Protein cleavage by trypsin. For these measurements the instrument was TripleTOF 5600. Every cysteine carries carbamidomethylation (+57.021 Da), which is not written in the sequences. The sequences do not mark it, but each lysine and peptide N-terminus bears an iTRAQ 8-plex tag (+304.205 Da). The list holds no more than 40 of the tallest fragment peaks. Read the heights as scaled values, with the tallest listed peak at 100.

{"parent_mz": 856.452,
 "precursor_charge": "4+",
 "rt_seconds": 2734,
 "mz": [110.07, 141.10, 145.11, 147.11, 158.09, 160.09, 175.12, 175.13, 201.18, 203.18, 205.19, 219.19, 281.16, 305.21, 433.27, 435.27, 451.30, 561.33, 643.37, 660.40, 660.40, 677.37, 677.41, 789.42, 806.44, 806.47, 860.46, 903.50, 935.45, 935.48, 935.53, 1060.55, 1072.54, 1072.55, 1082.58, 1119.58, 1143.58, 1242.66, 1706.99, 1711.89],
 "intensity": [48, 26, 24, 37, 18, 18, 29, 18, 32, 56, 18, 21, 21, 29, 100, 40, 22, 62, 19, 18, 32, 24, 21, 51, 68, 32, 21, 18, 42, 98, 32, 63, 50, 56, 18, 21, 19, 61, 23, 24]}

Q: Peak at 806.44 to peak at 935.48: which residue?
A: The two peaks differ by 129.04; this matches glutamate (E), residue mass 129.04.

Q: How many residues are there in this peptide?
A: It has 24 residues.

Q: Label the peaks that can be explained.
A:
175.12 y1
435.27 y3
677.41 y5
806.44 y6
935.48 y7
1072.54 y8
1242.66 y10
433.27 b1
561.33 b2
660.40 b3
1060.55 b7
1706.99 b10
1119.58 b15++
158.09 y1-NH3
789.42 y6-NH3
643.37 b3-NH3
1143.58 b8-H2O
1082.58 b14-NH3++
1711.89 precursor++
110.07 imm(H)

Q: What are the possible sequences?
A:
1) QQVEAAETIKEETDGLHEELEFIR: 99%

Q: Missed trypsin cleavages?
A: Missed after K10; count 1.